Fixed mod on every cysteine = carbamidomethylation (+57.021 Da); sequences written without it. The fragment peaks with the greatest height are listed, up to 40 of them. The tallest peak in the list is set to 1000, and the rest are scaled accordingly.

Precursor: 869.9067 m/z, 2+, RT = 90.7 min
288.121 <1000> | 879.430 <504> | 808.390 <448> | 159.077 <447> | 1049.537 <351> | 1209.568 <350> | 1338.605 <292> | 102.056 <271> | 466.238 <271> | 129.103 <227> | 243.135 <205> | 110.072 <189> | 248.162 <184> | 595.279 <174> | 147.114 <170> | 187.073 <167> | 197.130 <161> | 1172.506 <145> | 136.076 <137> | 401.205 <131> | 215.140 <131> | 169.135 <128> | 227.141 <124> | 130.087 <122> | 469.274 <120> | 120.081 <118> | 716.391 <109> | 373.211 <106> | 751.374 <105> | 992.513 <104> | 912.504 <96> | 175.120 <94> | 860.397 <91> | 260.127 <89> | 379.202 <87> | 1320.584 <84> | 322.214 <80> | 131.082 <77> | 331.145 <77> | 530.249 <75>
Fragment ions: 147.114 (y1 +K) | 248.162 (y2 +T) | 379.202 (y3 +M) | 466.238 (y4 +S) | 595.279 (y5 +E) | 751.374 (y7 +GV) | 808.390 (y8 +G) | 879.430 (y9 +A) | 992.513 (y10 +L) | 1049.537 (y11 +G) | 1209.568 (y12 +C) | 1338.605 (y13 +E) | 159.077 (b2 +TG) | 288.121 (b3 +E) | 401.205 (b4 +I) | 530.249 (b5 +E) | 129.103 (y1-H2O) | 130.087 (y1-NH3) | 131.082 (a2) | 260.127 (a3) | 373.211 (a4) | 187.073 (int(GE)) | 215.140 (int(EI-CO)) | 243.135 (int(EI)) | 331.145 (int(CGL)) | 102.056 (Imm-E)
Leading candidate: TGEIECGLAGGVESMTK
How sure: 99%
Competing matches: -
Chemical formula: C70H119N19O28S2; Calculated monoisotopic mass: 1737.7913 Da; Precursor error: +4.3 ppm; Cleavages seen: 14 of 16; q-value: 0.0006; From protein: acetyl-CoA C-acyltransferase (FOX3, Q5AJ90); Neutral mass: 1737.799 Da; Order taken from the database: T1-G2, G11-V12

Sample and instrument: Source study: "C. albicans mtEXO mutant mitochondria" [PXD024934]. Derived from Candida albicans. Cleaved with trypsin. Measured on LTQ Orbitrap Elite (HCD).